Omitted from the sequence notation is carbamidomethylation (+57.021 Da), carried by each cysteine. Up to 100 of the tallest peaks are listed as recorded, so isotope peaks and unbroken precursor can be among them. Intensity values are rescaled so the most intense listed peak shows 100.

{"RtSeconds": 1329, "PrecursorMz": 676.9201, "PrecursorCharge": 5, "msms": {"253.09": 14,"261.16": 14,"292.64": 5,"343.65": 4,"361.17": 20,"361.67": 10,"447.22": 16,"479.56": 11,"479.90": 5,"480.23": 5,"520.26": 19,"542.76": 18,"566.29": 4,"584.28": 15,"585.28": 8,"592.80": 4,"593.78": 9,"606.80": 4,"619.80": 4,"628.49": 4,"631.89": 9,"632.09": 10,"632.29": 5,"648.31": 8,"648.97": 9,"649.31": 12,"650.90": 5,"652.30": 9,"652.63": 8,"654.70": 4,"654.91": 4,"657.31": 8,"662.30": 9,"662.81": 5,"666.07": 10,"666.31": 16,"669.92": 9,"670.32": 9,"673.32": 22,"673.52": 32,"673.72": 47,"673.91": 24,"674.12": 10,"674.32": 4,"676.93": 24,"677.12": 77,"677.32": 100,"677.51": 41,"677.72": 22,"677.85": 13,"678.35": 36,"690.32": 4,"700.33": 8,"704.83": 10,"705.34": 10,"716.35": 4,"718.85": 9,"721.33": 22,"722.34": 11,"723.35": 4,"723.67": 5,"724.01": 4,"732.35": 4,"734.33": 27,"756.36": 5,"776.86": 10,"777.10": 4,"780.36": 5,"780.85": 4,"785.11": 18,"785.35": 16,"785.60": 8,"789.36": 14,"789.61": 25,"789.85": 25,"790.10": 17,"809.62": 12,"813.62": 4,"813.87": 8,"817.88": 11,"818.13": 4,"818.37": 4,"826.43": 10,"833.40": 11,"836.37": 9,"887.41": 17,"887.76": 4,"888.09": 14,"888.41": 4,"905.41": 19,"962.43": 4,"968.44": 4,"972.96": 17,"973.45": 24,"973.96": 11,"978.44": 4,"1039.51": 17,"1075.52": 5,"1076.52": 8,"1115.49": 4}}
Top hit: IIDHSHSDGLHTIHEHDLHAAAHN(+0.98)HHGENK
ID confidence: 99%
Mods: deamidation on N24
Chemical formula: C143H210N50O47
Theoretical neutral mass: 3379.5579 Da
Mass error: +1.8 ppm
Backbone bonds with an ion: 16 of 29
Organism: Homo sapiens
Labelled peaks:
261.16 → y2
447.22 → y4
584.28 → y5
292.64 → y5++
721.33 → y6
361.17 → y6++
836.37 → y7
1115.49 → y10
593.78 → y11++
662.30 → y12++
718.85 → y13++
479.56 → y13+++
652.30 → y17+++
723.67 → y19+++
566.29 → b5
905.41 → b8
962.43 → b9
1075.52 → b10
606.80 → b11++
657.31 → b12++
972.96 → b17++
648.97 → b17+++
732.35 → b19+++
887.41 → b24+++
648.31 → b12-H2O++
673.32 → p-H2O^5
673.52 → p-NH3^5
361.67 → y6++ isotope
479.90 → y13+++ isotope
480.23 → y13+++ 2nd isotope
649.31 → b17+++ isotope
652.63 → y17+++ isotope
662.81 → y12++ isotope
673.72 → p-NH3^5 isotope
673.91 → p-NH3^5 2nd isotope
674.12 → p-NH3^5 3rd isotope
722.34 → y6 isotope
723.35 → y6 2nd isotope
724.01 → y19+++ isotope

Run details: The sample under study is from Homo sapiens. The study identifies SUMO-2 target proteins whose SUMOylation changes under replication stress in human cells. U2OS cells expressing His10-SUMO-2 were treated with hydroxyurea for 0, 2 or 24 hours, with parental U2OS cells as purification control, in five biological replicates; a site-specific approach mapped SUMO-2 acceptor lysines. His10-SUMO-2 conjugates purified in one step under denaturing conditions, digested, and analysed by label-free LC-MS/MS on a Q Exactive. Conditions of this sample: strain: U2OS; treatment: hydroxyurea; time: 2 h; extract: His10-SUMO-2 conjugate purification (denaturing). Protein cleavage by trypsin. Ion dissociation was performed by HCD.